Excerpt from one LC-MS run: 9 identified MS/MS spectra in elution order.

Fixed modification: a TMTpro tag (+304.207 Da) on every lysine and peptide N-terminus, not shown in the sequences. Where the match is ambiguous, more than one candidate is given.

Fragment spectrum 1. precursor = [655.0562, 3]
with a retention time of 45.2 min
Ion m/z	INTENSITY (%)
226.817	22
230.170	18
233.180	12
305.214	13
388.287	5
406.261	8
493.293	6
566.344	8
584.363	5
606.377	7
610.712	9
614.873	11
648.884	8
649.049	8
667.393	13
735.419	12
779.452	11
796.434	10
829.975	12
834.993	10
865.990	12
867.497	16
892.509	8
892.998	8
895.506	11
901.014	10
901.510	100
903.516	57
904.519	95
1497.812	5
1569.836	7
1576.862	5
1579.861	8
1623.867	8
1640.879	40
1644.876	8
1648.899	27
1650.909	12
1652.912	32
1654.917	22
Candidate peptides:
* TSIEKETKD - 0.99
Modified residues: only the fixed ones
Protein's organism: Bdellovibrio bacteriovorus
Annotated peaks: 305.21 (cleaved tag), 406.26 (b1), 493.29 (b2), 566.34 (y2), 584.36 (b5^2), 606.38 (b3), 614.87 (y5^2), 648.88 (b6^2), 649.05 (parent-H2O^3), 667.39 (y3), 735.42 (b4), 779.45 (y8^2), 796.43 (y4)

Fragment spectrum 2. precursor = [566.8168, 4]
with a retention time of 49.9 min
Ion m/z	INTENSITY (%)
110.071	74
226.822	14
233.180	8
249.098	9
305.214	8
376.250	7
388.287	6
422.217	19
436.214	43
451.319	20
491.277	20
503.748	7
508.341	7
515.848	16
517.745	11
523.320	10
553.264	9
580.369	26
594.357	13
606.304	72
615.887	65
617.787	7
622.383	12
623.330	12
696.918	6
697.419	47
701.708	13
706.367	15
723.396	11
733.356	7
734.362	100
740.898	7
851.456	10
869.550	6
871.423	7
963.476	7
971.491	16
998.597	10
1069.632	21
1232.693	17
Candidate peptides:
* ADDQHYAEFKK - 0.99
Modified residues: only the fixed ones
Protein's organism: Bdellovibrio bacteriovorus
Annotated peaks: 110.07 (immonium H), 305.21 (cleaved tag), 376.25 (b1), 436.21 (b5^2), 451.32 (y1), 491.28 (b2), 515.85 (y3^2), 517.75 (b6^2), 553.26 (b7^2), 580.37 (y4^2), 606.30 (b3), 615.89 (y5^2), 617.79 (b8^2), 697.42 (y6^2), 706.37 (a4), 734.36 (b4), 871.42 (b5)
Probable second peptide in the scan: FAAEQPENGK/3 at m/z 566.98, with 508.34 (y2), 523.32 (b2), 594.36 (b3), 622.38 (y3), 723.40 (b4), 851.46 (b5)

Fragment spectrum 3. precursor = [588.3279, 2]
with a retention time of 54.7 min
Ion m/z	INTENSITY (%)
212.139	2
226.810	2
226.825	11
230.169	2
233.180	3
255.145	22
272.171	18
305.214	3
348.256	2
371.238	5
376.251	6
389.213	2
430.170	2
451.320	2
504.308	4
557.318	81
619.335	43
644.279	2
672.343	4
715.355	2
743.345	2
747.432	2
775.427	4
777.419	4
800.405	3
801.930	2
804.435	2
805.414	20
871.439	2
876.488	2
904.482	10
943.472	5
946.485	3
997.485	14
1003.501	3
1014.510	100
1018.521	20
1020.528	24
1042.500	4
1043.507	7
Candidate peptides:
* AQDWVPR - 0.99
Modified residues: only the fixed ones
Protein's organism: Bdellovibrio bacteriovorus
Annotated peaks: 255.15 (y2-NH3), 272.17 (y2), 305.21 (cleaved tag), 348.26 (a1), 371.24 (y3), 376.25 (b1), 430.17 (int. QDW), 504.31 (b2), 557.32 (y4), 619.34 (b3), 672.34 (y5), 777.42 (a4), 800.41 (y6), 805.41 (b4), 876.49 (a5), 904.48 (b5)

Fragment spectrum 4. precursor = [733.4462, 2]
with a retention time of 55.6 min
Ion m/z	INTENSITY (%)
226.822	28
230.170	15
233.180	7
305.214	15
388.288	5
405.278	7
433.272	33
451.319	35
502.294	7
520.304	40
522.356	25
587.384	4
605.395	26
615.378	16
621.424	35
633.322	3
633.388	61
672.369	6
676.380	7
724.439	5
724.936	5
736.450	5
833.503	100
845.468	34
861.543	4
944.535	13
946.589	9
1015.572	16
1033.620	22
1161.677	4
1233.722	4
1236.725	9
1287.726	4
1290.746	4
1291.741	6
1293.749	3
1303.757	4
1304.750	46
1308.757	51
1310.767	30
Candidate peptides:
* QSLPDVAK - 0.99
Modified residues: only the fixed ones
Protein's organism: Bdellovibrio bacteriovorus
Annotated peaks: 305.21 (cleaved tag), 405.28 (a1), 433.27 (b1), 451.32 (y1), 502.29 (b2-H2O), 520.30 (b2), 522.36 (y2), 605.40 (a3), 615.38 (b3-H2O), 621.42 (y3), 633.39 (b3), 724.44 (parent-H2O^2), 724.94 (parent-NH3^2), 736.45 (y4), 833.50 (y5), 845.47 (b5), 944.54 (b6), 946.59 (y6), 1015.57 (b7), 1033.62 (y7)

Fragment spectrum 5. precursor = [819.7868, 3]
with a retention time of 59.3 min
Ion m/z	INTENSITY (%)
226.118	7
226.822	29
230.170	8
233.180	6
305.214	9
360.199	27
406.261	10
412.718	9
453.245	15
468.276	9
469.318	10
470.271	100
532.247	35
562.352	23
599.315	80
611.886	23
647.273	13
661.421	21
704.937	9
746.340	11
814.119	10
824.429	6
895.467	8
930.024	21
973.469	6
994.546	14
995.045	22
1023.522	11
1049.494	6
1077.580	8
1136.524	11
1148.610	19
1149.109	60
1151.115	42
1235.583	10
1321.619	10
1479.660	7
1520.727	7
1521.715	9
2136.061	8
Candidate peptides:
* TVKGEVVSSTFDEPPTR - 0.99
Modified residues: only the fixed ones
Protein's organism: Bdellovibrio bacteriovorus
Annotated peaks: 305.21 (cleaved tag), 406.26 (b1), 453.25 (y4-NH3), 469.32 (b3^2), 470.27 (y4), 562.35 (b5^2), 599.32 (y5), 611.89 (b6^2), 661.42 (b7^2), 704.94 (b8^2), 814.12 (parent-NH3^3), 930.02 (b12^2), 994.55 (b13^2), 995.05 (b13^2 iso1), 1049.49 (y9), 1136.52 (y10), 1235.58 (y11), 1520.73 (y14)

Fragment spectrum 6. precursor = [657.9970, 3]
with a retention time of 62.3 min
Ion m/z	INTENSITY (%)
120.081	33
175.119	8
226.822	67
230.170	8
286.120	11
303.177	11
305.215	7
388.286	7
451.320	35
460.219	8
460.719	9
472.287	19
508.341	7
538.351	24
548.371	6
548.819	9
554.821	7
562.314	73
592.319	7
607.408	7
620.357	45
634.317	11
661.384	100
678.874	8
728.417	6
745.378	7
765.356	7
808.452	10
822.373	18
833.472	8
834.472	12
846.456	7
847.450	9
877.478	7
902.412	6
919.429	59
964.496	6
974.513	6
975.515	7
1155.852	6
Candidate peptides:
* AADVFSSAPGMTTEQR - 0.99
Modified residues: only the fixed ones
Protein's organism: Bdellovibrio bacteriovorus
Annotated peaks: 120.08 (immonium F), 175.12 (y1), 286.12 (int. PGM), 303.18 (y2), 305.22 (cleaved tag), 460.22 (y8^2), 460.72 (y8^2 iso1), 562.31 (b3), 634.32 (y5), 661.38 (b4), 765.36 (y6), 808.45 (b5), 822.37 (y7), 877.48 (b6-H2O), 902.41 (y8-NH3), 919.43 (y8)

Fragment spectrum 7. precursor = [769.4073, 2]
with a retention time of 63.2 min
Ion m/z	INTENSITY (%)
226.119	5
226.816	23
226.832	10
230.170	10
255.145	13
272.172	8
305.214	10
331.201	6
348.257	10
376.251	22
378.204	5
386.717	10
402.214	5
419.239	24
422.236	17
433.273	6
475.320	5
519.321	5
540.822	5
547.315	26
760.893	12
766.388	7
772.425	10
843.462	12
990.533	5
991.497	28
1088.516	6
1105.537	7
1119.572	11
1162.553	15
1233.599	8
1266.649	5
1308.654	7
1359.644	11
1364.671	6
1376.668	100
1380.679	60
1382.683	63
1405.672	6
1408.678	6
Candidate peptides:
* AGNPQAFEFPR - 0.99
Modified residues: only the fixed ones
Protein's organism: Bdellovibrio bacteriovorus
Annotated peaks: 255.15 (y2-NH3), 272.17 (y2), 305.21 (cleaved tag), 348.26 (a1), 376.25 (b1), 402.21 (y3-NH3), 419.24 (y3), 433.27 (b2), 519.32 (a3), 547.32 (b3), 760.89 (parent-NH3^2), 766.39 (y6), 772.43 (b5), 843.46 (b6), 990.53 (b7), 991.50 (y8), 1088.52 (y9-NH3), 1105.54 (y9), 1119.57 (b8), 1162.55 (y10), 1266.65 (b9)

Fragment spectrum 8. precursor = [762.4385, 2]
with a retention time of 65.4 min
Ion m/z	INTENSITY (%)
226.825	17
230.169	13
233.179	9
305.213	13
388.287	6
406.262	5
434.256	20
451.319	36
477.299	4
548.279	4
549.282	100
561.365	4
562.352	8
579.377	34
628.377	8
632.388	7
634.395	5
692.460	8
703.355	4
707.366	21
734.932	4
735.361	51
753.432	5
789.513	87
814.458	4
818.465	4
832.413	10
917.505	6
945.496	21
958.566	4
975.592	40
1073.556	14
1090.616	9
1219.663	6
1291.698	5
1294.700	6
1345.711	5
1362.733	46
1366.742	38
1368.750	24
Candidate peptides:
* EDWPIQK - 0.99
Modified residues: only the fixed ones
Protein's organism: Bdellovibrio bacteriovorus
Annotated peaks: 305.21 (cleaved tag), 406.26 (a1), 434.26 (b1), 451.32 (y1), 549.28 (b2), 561.37 (y2-H2O), 562.35 (y2-NH3), 579.38 (y2), 692.46 (y3), 707.37 (a3), 735.36 (b3), 753.43 (parent-H2O^2), 789.51 (y4), 832.41 (b4), 917.51 (a5), 945.50 (b5), 958.57 (y5-NH3), 975.59 (y5), 1073.56 (b6), 1090.62 (y6)

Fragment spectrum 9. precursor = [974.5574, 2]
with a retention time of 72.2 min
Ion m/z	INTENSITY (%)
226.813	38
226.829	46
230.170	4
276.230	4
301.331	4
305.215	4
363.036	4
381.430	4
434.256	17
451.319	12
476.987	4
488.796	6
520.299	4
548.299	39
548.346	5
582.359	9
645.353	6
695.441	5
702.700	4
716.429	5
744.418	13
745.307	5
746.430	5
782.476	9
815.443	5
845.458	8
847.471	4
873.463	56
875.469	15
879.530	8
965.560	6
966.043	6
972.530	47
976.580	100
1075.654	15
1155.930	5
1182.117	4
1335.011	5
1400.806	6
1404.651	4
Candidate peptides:
* ENPVEVPPSLMK - 0.99
Modified residues: only the fixed ones
Protein's organism: Bdellovibrio bacteriovorus
Annotated peaks: 305.22 (cleaved tag), 434.26 (b1), 451.32 (y1), 488.80 (y6^2), 520.30 (a2), 548.30 (b2), 582.36 (y2), 645.35 (b3), 695.44 (y3), 716.43 (a4), 744.42 (b4), 782.48 (y4), 873.46 (b5), 879.53 (y5), 966.04 (parent-NH3^2), 972.53 (b6), 976.58 (y6), 1075.65 (y7), 1400.81 (y10)

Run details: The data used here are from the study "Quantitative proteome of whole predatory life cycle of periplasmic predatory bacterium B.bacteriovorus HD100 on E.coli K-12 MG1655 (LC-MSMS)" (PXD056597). Sample source (organism): Bdellovibrio bacteriovorus HD100. Sample details: strain: HD100 and K-12 MG1655; material: cell pellet; genotype: wild type; medium: Ca/HEPES buffer. Protease for the digest: trypsin. The experiment used Orbitrap Fusion Lumos as its mass spectrometer.